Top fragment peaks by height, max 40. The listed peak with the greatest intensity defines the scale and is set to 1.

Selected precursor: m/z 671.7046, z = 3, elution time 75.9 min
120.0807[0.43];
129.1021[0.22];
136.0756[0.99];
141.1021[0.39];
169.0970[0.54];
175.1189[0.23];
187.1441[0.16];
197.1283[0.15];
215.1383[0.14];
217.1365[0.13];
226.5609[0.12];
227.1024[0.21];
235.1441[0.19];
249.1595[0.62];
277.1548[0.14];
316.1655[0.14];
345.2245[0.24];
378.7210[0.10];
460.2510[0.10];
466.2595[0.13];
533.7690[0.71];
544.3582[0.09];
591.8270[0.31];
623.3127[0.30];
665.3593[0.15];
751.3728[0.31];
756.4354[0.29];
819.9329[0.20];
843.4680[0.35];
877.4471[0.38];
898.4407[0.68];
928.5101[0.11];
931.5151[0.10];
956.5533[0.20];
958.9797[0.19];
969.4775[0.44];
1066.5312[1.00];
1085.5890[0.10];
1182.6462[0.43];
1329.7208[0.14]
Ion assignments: 120.0807 [Imm-F] | 175.1189 [y1] | 187.1441 [a2] | 197.1283 [b2-H2O] | 215.1383 [b2] | 378.7210 [y6^2+] | 544.3582 [y4] | 591.8270 [y10^2+] | 665.3593 [y11^2+] | 756.4354 [y6] | 843.4680 [y7] | 928.5101 [b8] | 956.5533 [y8] | 1085.5890 [y9] | 1182.6462 [y10] | 1329.7208 [y11]
Best hit: LTEQLVFPEISPDQIKR
Certainty: secure, 99%
Formula: C91H149N23O28; Matched intensity: 29%; Backbone bonds with an ion: 9 of 16; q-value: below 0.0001; Organism: Fervidobacterium pennivorans; Neutral mass: 2012.092 Da; Specificity: one end was not made by the enzyme; Order taken from the database: L1-T2, E3-V6, P12-D13, Q14-K16

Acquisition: Species sampled: Fervidobacterium pennivorans DSM 9078. Sample details: strain: DSM 9078; genome: CP003260. Digestion enzyme: trypsin. Spectrometer: Orbitrap Exploris 480.